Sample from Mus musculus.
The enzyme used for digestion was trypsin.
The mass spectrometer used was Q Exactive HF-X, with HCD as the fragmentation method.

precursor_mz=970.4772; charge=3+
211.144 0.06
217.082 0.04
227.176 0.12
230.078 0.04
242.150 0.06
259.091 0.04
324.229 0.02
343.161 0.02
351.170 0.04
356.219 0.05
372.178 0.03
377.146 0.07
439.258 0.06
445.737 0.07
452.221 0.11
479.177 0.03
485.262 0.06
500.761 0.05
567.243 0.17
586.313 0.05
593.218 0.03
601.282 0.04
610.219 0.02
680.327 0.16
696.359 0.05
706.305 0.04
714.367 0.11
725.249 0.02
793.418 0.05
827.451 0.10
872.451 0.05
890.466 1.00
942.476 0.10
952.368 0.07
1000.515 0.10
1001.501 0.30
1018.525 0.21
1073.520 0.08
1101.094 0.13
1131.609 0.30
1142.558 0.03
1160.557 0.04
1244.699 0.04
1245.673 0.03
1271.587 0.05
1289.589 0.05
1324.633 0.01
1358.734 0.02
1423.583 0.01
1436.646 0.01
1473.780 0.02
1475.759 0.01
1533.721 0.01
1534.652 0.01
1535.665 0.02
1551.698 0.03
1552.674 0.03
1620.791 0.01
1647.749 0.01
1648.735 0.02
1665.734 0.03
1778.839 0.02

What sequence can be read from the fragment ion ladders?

Precursor: m/z 970.4772; charge: 3+; neutral mass: 2908.410 Da.

The y ladder begins at 19.018 (water plus a proton) and is read from the C-terminus:
y? 351.170: +332.152 = unidentified residues
y? 452.221: +101.051 = T
y? 567.243: +115.022 = D
y? 680.327: +113.084 = L/I
y? 793.418: +113.091 = L/I
y? 890.466: +97.048 = P
y? 1018.525: +128.059 = Q
y? 1131.609: +113.084 = L/I
y? 1244.699: +113.090 = L/I
y? 1358.734: +114.035 = N
y? 1473.780: +115.046 = D
Beyond the last y ion, up to the whole peptide (MH+): 1435.64 = unidentified residues

For the b series, read from the N-terminus and start from a proton (1.007):
b2 227.176: +226.169 = a gap consistent with L/I + L/I
b3 356.219: +129.043 = E
b4 485.262: +129.043 = E
b5 586.313: +101.051 = T
b6 714.367: +128.054 = Q
b7 827.451: +113.084 = L/I
b8 942.476: +115.025 = D
b9 1073.520: +131.044 = M
b10 1160.557: +87.037 = S
b11 1289.589: +129.032 = E
b12 1436.646: +147.057 = F
b14 1665.734: +229.088 = a gap that may be D + N, or Q + T (this step gives no order)

Reading, N- to C-terminus: [gap 226.169]EETQLDMSEFDNLLQPLLDT[gap 332.152] (unresolved stretches are given as masses). L is written for L/I.

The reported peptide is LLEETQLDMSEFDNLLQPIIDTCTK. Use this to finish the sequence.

226.169: LL, 226.168 by calculation
332.152: CTK, 332.152 by calculation
Whole peptide: calculated 2908.409 Da, measured 2908.410.

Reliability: secure
Annotated peaks: int. PI 211.144, int. SE 217.082, b2 227.176, int. DN 230.078, int. QL 242.150, int. EE 259.091, int. PII 324.229, int. DNL 343.161, y3 351.170, b3 356.219, int. LEE 372.178, int. FDN 377.146, int. PIID 439.258, y8 2+ 445.737, y4 452.221, int. SEFD 479.177, b4 485.262, y9-H2O 2+ 500.761, y5 567.243, b5 586.313, y6 680.327, b6-H2O 696.359, b6 714.367, y7 793.418, b7 827.451, y8-H2O 872.451, y8 890.466, b8 942.476, y9-H2O 1000.515, y9-NH3 1001.501, y9 1018.525, b9 1073.520, y10 1131.609, b10-H2O 1142.558, b10 1160.557, y11 1244.699, b11-H2O 1271.587, b11 1289.589, y12 1358.734, b12 1436.646, y13 1473.780, b13-NH3 1534.652, b13-NH3 iso1 1535.665, b13 1551.698, b14-H2O 1647.749, b14-NH3 1648.735, b14 1665.734, b15 1778.839